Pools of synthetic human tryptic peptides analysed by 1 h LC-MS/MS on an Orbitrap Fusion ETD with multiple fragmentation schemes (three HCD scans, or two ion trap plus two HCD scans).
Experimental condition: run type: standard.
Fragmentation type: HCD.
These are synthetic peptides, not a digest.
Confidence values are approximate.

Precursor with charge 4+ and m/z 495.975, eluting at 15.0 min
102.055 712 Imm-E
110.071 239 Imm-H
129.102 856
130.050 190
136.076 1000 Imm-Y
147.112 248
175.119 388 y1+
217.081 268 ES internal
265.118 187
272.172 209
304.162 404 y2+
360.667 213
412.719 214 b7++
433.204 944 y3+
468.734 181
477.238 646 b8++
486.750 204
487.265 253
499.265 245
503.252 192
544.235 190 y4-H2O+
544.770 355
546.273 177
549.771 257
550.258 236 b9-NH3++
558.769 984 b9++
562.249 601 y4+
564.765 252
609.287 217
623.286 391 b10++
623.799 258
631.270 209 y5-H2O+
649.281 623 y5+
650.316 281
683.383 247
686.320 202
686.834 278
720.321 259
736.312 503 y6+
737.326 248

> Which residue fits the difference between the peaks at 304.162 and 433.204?
The gap amounts to 129.042; the matching residue is glutamate (E) at residue mass 129.043.

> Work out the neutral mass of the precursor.
From (m/z − 1.00728) × 4 we get 1979.871 Da.

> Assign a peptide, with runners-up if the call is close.
KSKHLDDEYESSEEER
Chance of being right: 99%
Other candidates: n/a